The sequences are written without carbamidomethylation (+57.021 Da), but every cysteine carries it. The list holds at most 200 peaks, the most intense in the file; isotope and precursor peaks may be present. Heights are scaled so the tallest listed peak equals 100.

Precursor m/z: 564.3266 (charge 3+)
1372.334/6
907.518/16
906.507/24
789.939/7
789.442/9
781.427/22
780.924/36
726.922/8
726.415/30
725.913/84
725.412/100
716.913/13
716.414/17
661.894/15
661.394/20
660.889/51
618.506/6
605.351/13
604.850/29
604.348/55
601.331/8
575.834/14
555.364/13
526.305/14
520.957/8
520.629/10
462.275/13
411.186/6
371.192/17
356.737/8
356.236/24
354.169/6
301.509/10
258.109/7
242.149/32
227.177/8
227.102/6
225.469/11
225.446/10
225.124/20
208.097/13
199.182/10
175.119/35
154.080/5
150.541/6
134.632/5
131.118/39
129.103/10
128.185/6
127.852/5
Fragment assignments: 175.119 [y1+ +R]; 555.364 [y5+]; 356.236 [y6++ +R]; 462.275 [y8++ +PD]; 526.305 [y9++ +Q]; 575.834 [y10++ +V]; 604.348 [y11++ +G]; 660.889 [y12++ +L]; 725.412 [y13++ +E]; 789.442 [y14++ +Q]; 242.149 [b2+ +LQ]; 371.192 [b3+ +E]; 906.507 [y8-NH3+]; 716.414 [y13-H2O++]; 780.924 [y14-NH3++]; 225.124 [b2-NH3+]; 354.169 [b3-NH3+]; 258.109 [int QE]; 356.737 [y6++ isotope]; 604.850 [y11++ isotope]; 605.351 [y11++ 2nd isotope]; 661.394 [y12++ isotope]; 661.894 [y12++ 2nd isotope]; 716.913 [y13-H2O++ isotope]; 725.913 [y13++ isotope]; 726.415 [y13++ 2nd isotope]; 726.922 [y13++ 3rd isotope]; 781.427 [y14-NH3++ isotope]; 789.939 [y14++ isotope]; 907.518 [y8-NH3+ isotope]
Peptide call: LQELGVQPDRPVAIR (99%)
Modified residues: none; Elemental formula: C74H127N23O22; Monoisotopic mass: 1689.9526 Da; Explained intensity: 80%; Cleavages seen: 10 of 14

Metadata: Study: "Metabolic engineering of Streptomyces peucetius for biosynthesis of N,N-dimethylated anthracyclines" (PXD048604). Organism(s): Streptomyces peucetius subsp. caesius. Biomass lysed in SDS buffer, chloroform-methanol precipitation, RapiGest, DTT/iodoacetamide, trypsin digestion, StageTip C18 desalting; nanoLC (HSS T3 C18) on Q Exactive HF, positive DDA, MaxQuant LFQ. Proteolysis: trypsin. Data were collected with HCD fragmentation on Q Exactive HF.